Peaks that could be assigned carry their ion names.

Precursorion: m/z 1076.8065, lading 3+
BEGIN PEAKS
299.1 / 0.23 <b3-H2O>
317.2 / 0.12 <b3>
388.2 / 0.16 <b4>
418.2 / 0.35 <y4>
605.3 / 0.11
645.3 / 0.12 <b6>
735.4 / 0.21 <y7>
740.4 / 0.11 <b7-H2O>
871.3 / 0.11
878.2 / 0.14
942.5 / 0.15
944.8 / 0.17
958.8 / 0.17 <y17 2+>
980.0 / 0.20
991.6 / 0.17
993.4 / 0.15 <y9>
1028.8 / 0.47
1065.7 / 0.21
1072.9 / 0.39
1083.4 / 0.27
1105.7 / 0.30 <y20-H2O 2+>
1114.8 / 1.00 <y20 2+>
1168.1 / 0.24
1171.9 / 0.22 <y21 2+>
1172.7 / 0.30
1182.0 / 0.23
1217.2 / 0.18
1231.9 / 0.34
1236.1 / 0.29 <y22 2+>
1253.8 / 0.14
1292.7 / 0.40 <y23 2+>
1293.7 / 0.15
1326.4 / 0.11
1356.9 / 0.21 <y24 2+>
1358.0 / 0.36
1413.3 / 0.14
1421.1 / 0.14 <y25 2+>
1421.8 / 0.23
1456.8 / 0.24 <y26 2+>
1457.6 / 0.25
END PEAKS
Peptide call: TSQAQELQDPSQHSYYDSGLEESETPSSK, 0.90
Modified residues: none | Formula: C134H202N36O57 | Backbone bonds with an ion: 11 of 28 | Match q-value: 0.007 | Protein's organism: Mus musculus | Measured neutral mass: 3227.398 Da | Residues whose order the peaks leave open: T1-Q3, P10-Q12, H13-L20, S23-T25, P26-K29

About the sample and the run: Species: Mus musculus. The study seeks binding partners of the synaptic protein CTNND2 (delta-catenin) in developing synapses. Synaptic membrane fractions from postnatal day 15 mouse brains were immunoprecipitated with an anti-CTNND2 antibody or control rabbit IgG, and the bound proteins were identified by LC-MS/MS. Sample conditions: strain: Swiss; material: brain synaptic membrane fraction; time: postnatal day 15. Digestion was done with trypsin. Fragmentation was carried out by HCD, with Orbitrap Fusion as the instrument. MS2 resolution: low (0.5 m/z tolerance).